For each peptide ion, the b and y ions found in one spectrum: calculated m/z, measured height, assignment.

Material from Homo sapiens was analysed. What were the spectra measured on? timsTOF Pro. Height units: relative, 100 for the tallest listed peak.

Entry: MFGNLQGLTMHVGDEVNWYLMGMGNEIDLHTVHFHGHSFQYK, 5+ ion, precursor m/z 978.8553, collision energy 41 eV
279.1162 45 b2
450.1806 43 b4
563.2646 5 b5
585.3031 32 y4
672.3351 28 y5
691.3232 41 b6
809.3940 37 y6
812.8920 55 y13²⁺
815.8713 55 b15²⁺
865.4055 54 b16²⁺
869.4341 74 y14²⁺
922.4269 53 b17²⁺
926.9475 100 y15²⁺
983.4896 60 y16²⁺
1003.4744 34 y8
1015.4666 47 b18²⁺
1048.0109 22 y17²⁺
1096.9983 51 b19²⁺
1105.0323 52 y18²⁺
1133.5431 63 y19²⁺
1153.5403 12 b20²⁺
1199.0634 50 y20²⁺
1219.0605 53 b21²⁺
1227.5740 47 y21²⁺
1247.5713 36 b22²⁺
1293.0942 45 y22²⁺
1349.6364 40 y23²⁺
1487.7179 10 y12

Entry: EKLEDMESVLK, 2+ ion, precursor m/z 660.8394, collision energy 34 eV
260.1969 46 y2
359.2653 51 y3
371.2289 39 b3
446.2973 58 y4
500.2715 36 b4
575.3399 50 y5
615.2985 43 b5
706.3804 27 y6
821.4073 100 y7
875.3815 24 b7
950.4500 43 y8
962.4135 20 b8
1063.5339 47 y9

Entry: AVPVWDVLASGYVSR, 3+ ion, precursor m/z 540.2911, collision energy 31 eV
361.2194 95 y3
524.2827 58 y4
581.3042 43 y5
668.3362 59 y6
668.3402 100 b6
739.3734 59 y7
852.4574 44 y8

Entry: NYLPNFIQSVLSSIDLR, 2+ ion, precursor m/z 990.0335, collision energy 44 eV
278.1135 36 b2
288.2030 35 y2
391.1976 100 b3
403.2299 30 y3
488.2504 20 b4
516.3140 71 y4
602.2933 36 b5
603.3461 35 y5
690.3781 24 y6
749.3617 28 b6
803.4622 23 y7
862.4457 28 b7
902.5306 18 y8
989.5626 38 y9
990.5043 34 b8
1117.6212 22 y10
1176.6047 14 b10
1230.7052 35 y11
1289.6888 19 b11
1491.8165 19 y13
1588.8694 9 y14
1701.9534 14 y15

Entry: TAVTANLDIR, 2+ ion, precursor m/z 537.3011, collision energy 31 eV
288.2030 38 y2
403.2299 53 y3
516.3140 33 y4
558.2882 32 b6
630.3569 32 y5
701.3940 100 y6
802.4418 63 y7
901.5101 37 y8

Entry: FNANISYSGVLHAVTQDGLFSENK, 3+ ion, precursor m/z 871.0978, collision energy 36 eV
262.1186 40 b2
333.1557 57 b3
447.1987 45 b4
477.2303 45 y4
560.2827 33 b5
569.7724 81 y10²⁺
619.3066 58 y11²⁺
624.2988 53 y5
723.3546 58 y13²⁺
794.4043 49 y7
857.9416 67 y16²⁺
901.4576 51 y17²⁺
909.4312 59 y8
982.9893 77 y18²⁺
1026.5052 100 y19²⁺
1053.5000 66 b10
1083.0472 55 y20²⁺
1138.5375 32 y10
1140.0687 62 y21²⁺
1175.5873 75 y22²⁺
1176.0687 60 b22²⁺
1232.6088 82 y23²⁺
1233.0902 60 b23²⁺
1237.6060 72 y11
1308.6431 27 y12
1445.7019 33 y13